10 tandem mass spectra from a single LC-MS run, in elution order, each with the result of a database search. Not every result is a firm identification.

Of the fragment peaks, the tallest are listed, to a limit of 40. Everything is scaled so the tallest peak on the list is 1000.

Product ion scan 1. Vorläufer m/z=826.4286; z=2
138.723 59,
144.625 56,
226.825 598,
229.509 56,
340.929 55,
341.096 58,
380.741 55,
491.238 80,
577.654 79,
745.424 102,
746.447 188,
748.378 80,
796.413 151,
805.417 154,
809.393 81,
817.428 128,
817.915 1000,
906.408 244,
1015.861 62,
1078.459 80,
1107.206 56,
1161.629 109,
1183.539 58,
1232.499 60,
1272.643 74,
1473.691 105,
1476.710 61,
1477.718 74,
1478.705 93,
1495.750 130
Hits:
- (tmtpro)-LRGDNTAEQMGR, high
Modified residues: a TMTpro tag on the N-terminus | Protein: Putative Zn-dependent protease (Bd1975, Q6MLN2) | Organism: Bdellovibrio bacteriovorus | Precursor neutral mass: 1650.843 Da | Order not shown by the fragments: L1-R2, G3-D4, N5-E8, Q9-G11
Identified fragments: 491.238 (y4+) | 746.447 (b4+) | 817.428 (precursor-H2O++) | 817.915 (precursor-NH3++) | 906.408 (y8+) | 1078.459 (y10+) | 1161.629 (b8+) | 1272.643 (b9-NH3+) | 1477.718 (b11+)

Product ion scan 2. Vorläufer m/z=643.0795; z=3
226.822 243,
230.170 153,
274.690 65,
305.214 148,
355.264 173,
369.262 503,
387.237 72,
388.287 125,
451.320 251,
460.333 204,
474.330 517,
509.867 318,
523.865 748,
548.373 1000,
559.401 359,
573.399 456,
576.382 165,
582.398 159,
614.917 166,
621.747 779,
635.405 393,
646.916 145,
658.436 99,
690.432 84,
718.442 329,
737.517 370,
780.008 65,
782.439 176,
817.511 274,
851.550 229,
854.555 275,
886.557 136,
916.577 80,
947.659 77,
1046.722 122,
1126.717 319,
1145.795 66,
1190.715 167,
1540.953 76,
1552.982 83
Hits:
- (tmtpro)-K(tmtpro)PLVVM(ox)SPK(tmtpro), very high
Modified residues: a TMTpro tag on the N-terminus, a TMTpro tag on K1, oxidation on M6 and a TMTpro tag on K9 | Protein: oxoglutarate dehydrogenase (succinyl-transferring) (sucA, Q6MJP2) | Organism: Bdellovibrio bacteriovorus | Precursor neutral mass: 1926.217 Da | Order not shown by the fragments: P2-L3
Identified fragments: 274.690 (y2++) | 305.214 (tag ion) | 369.262 (b1++) | 451.320 (y1+) | 474.330 (b3++) | 523.865 (b4++) | 548.373 (y2+) | 573.399 (b5++) | 621.747 (precursor-CH4SO+++) | 635.405 (y3+) | 646.916 (b6++) | 690.432 (b7++) | 718.442 (y4-CH4SO+) | 737.517 (b1+) | 782.439 (y4+) | 817.511 (y5-CH4SO+) | 916.577 (y6-CH4SO+) | 947.659 (b3+) | 1046.722 (b4+) | 1126.717 (y8-CH4SO+) | 1145.795 (b5+) | 1190.715 (y8+)

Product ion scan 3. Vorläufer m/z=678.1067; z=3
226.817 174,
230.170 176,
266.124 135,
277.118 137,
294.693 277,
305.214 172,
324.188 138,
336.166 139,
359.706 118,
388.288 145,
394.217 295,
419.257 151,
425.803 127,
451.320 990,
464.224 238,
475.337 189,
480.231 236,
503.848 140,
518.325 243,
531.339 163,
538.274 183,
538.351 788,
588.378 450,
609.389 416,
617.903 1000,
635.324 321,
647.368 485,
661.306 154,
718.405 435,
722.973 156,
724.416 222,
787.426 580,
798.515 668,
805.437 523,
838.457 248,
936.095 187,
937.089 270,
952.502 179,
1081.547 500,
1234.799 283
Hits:
- (tmtpro)-K(tmtpro)LVGLDPIHK(tmtpro), very high
Modified residues: a TMTpro tag on the N-terminus, a TMTpro tag on K1 and a TMTpro tag on K10 | Protein: ATP-dependent zinc metalloprotease FtsH 1 (ftsH1, Q6MLS7) | Organism: Bdellovibrio bacteriovorus | Precursor neutral mass: 2031.298 Da | Order not shown by the fragments: K1-L2, L5-D6, P7-I8
Identified fragments: 294.693 (y2++) | 305.214 (tag ion) | 425.803 (b2++) | 451.320 (y1+) | 475.337 (b3++) | 503.848 (b4++) | 588.378 (y2+) | 609.389 (b6-NH3++) | 617.903 (b6++) | 722.973 (b8++) | 798.515 (y4+) | 1234.799 (b6+)
Likely interfering peptide: (tmtpro)-NVEASFELNDASK(tmtpro)/3 at m/z 678.03, with 518.325 (b2+) | 538.351 (y2+) | 647.368 (b3+) | 718.405 (b4+) | 724.416 (y4+) | 805.437 (b5+) | 838.457 (y5+) | 952.502 (b6+) | 1081.547 (b7+)

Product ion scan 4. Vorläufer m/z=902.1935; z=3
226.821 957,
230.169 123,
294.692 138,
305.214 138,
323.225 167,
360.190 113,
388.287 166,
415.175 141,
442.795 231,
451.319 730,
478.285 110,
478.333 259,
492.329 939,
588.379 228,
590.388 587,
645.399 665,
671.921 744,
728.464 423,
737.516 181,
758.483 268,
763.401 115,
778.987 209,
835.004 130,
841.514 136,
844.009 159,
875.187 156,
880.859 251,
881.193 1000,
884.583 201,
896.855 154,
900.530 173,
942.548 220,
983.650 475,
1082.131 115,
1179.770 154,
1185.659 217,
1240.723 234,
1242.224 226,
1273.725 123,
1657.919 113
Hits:
- (tmtpro)-K(tmtpro)FVPVYITENM(ox)IGHK(tmtpro), very high
Modified residues: a TMTpro tag on the N-terminus, a TMTpro tag on K1, oxidation on M11 and a TMTpro tag on K15 | Protein: Small ribosomal subunit protein uS19 (rpsS, Q6MJ18) | Organism: Bdellovibrio bacteriovorus | Precursor neutral mass: 2703.559 Da | Order not shown by the fragments: P4-V5, E9-N10
Identified fragments: 294.692 (y2++) | 305.214 (tag ion) | 360.190 (internal PVY) | 442.795 (b2++) | 451.319 (y1+) | 492.329 (b3++) | 588.379 (y2+) | 590.388 (b5++) | 645.399 (y3+) | 671.921 (b6++) | 728.464 (b7++) | 737.516 (b1+) | 758.483 (y4+) | 763.401 (y10++) | 778.987 (b8++) | 841.514 (y5-CH4SO+) | 880.859 (precursor-CH4SO+++) | 884.583 (b2+) | 900.530 (b10++) | 983.650 (b3+) | 1179.770 (b5+) | 1185.659 (y8-CH4SO+) | 1657.919 (y12-CH4SO+)

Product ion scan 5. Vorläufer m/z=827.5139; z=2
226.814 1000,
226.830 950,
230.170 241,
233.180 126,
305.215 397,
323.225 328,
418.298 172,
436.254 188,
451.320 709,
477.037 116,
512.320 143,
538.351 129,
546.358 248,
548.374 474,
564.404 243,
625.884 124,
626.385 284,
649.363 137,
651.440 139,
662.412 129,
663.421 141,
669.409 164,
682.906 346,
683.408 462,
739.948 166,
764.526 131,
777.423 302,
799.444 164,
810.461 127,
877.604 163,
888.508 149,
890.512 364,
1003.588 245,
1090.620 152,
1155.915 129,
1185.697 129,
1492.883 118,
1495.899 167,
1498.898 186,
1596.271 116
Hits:
- (tmtpro)-MNVQLISLK(tmtpro), very high
Modified residues: a TMTpro tag on the N-terminus and a TMTpro tag on K9 | Protein: Putative MTA/SAH nucleosidase (Bd0846, Q6MPK6) | Organism: Bdellovibrio bacteriovorus | Precursor neutral mass: 1653.013 Da | Order not shown by the fragments: N2-V3
Identified fragments: 305.215 (tag ion) | 436.254 (b1+) | 451.320 (y1+) | 564.404 (y2+) | 649.363 (b3+) | 651.440 (y3+) | 764.526 (y4+) | 777.423 (b4+) | 877.604 (y5+) | 890.512 (b5+) | 1003.588 (b6+) | 1090.620 (b7+) | 1185.697 (b8-H2O+)

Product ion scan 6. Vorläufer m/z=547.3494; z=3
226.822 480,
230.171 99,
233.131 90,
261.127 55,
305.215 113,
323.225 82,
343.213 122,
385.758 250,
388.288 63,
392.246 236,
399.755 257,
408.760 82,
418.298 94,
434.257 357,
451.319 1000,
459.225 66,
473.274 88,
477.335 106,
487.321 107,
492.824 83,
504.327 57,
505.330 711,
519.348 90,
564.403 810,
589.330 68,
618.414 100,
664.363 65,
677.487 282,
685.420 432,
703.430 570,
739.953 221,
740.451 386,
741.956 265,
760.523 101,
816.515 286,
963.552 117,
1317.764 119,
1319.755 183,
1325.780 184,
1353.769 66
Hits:
- (tmtpro)-SIPTLM(ox)IIK(tmtpro), very high
Modified residues: a TMTpro tag on the N-terminus, oxidation on M6 and a TMTpro tag on K9 | Protein: Thioredoxin (trx, Q6MRB6) | Organism: Bdellovibrio bacteriovorus | Precursor neutral mass: 1639.026 Da | Order not shown by the fragments: P3-T4
Identified fragments: 233.131 (internal LM(ox)-CO) | 261.127 (internal LM(ox)) | 305.215 (tag ion) | 392.246 (b1+) | 451.319 (y1+) | 459.225 (internal PTLM(ox)) | 477.335 (a2+) | 487.321 (b2-H2O+) | 505.330 (b2+) | 564.403 (y2+) | 677.487 (y3+) | 685.420 (b4-H2O+) | 703.430 (b4+) | 760.523 (y4-CH4SO+) | 816.515 (b5+) | 963.552 (b6+)

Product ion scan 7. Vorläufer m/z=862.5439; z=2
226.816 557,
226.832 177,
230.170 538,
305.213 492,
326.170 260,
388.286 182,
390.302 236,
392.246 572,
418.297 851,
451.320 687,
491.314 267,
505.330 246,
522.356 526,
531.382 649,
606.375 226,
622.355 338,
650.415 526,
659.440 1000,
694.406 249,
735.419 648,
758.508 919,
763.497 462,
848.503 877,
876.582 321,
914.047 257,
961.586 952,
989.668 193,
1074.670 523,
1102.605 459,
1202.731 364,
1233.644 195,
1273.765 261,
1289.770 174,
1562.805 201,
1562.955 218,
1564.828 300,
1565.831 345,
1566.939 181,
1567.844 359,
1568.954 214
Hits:
- (tmtpro)-SLTELLLQAK(tmtpro), very high
Modified residues: a TMTpro tag on the N-terminus and a TMTpro tag on K10 | Precursor neutral mass: 1723.073 Da | Order not shown by the fragments: none
Identified fragments: 305.213 (tag ion) | 392.246 (b1+) | 451.320 (y1+) | 505.330 (b2+) | 522.356 (y2+) | 606.375 (b3+) | 650.415 (y3+) | 735.419 (b4+) | 763.497 (y4+) | 848.503 (b5+) | 876.582 (y5+) | 961.586 (b6+) | 989.668 (y6+) | 1074.670 (b7+) | 1202.731 (b8+) | 1273.765 (b9+)

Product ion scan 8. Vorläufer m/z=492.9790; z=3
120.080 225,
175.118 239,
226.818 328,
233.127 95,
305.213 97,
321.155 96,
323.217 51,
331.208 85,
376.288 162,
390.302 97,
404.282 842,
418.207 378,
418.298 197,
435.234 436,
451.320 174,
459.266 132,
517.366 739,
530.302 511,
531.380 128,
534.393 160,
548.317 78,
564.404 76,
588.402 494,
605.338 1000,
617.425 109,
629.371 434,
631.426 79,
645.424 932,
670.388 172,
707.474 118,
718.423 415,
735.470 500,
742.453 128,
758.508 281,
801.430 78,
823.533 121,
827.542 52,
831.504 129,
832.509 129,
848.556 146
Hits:
- (tmtpro)-ILGFLVAQGVR, very high
Modified residues: a TMTpro tag on the N-terminus | Protein: Uncharacterized protein (Bd2423, Q6MKH0) | Organism: Bdellovibrio bacteriovorus | Precursor neutral mass: 1475.915 Da | Order not shown by the fragments: G9-V10
Identified fragments: 120.080 (immonium F) | 175.118 (y1+) | 305.213 (tag ion) | 331.208 (y3+) | 390.302 (a1+) | 418.298 (b1+) | 459.266 (y4+) | 530.302 (y5+) | 531.380 (b2+) | 588.402 (b3+) | 629.371 (y6+) | 707.474 (a4+) | 735.470 (b4+) | 742.453 (y7+) | 848.556 (b5+)

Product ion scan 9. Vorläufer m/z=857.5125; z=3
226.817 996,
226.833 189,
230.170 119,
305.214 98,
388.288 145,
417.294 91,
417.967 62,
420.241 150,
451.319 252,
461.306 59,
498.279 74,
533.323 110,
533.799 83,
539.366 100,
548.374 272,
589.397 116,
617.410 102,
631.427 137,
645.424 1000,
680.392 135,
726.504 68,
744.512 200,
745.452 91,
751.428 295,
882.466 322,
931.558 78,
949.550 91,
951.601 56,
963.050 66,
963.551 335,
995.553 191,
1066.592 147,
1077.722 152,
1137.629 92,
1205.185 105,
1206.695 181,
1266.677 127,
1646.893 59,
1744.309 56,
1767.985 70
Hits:
- (tmtpro)-DLFAMIAAEAGVK(tmtpro)PPK(tmtpro), very high
Modified residues: a TMTpro tag on the N-terminus, a TMTpro tag on K13 and a TMTpro tag on K16 | Protein: Dihydroflavonol-4-reductase (dfrA, Q6MRE5) | Organism: Bdellovibrio bacteriovorus | Precursor neutral mass: 2569.516 Da | Order not shown by the fragments: G11-V12
Identified fragments: 305.214 (tag ion) | 420.241 (b1+) | 451.319 (y1+) | 533.323 (b2+) | 539.366 (y4++) | 548.374 (y2+) | 589.397 (internal GVK(tmtpro)) | 617.410 (y6++) | 645.424 (y3+) | 680.392 (b3+) | 751.428 (b4+) | 882.466 (b5+) | 963.551 (b13++) | 995.553 (b6+) | 1066.592 (b7+) | 1077.722 (y4+) | 1137.629 (b8+) | 1266.677 (b9+)

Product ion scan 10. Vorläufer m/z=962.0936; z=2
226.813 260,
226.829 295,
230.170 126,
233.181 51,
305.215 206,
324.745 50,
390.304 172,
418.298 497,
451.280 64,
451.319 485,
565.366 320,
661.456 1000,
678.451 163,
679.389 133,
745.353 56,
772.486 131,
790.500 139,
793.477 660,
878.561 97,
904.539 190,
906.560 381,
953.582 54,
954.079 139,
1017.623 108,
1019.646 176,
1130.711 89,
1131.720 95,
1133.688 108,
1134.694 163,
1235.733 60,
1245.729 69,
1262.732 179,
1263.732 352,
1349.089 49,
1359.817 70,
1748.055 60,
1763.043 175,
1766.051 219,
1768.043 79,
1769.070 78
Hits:
- (tmtpro)-LFLDILNEPLK(tmtpro), moderate
- (tmtpro)-LFLDLLNEPLK(tmtpro), very low
Precursor neutral mass: 1922.173 Da
Identified fragments (top candidate): 305.215 (tag ion) | 390.304 (a1+) | 418.298 (b1+) | 451.319 (y1+) | 565.366 (b2+) | 661.456 (y3+) | 678.451 (b3+) | 772.486 (y4-H2O+) | 790.500 (y4+) | 793.477 (b4+) | 878.561 (a5+) | 904.539 (y5+) | 906.560 (b5+) | 953.582 (precursor-NH3++) | 1017.623 (y6+) | 1019.646 (b6+) | 1130.711 (y7+) | 1131.720 (y7+ 13C) | 1133.688 (b7+) | 1245.729 (y8+) | 1262.732 (b8+)

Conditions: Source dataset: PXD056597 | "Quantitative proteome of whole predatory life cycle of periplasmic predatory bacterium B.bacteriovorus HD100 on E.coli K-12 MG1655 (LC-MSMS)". Sample source (organism): Bdellovibrio bacteriovorus HD100. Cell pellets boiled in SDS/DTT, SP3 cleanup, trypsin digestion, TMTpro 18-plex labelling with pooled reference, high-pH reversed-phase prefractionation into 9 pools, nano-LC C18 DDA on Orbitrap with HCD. Sample details: strain: HD100 and K-12 MG1655; material: cell pellet; genotype: wild type; medium: Ca/HEPES buffer. The proteins underwent trypsin digestion. What were the spectra measured on? Orbitrap Fusion Lumos.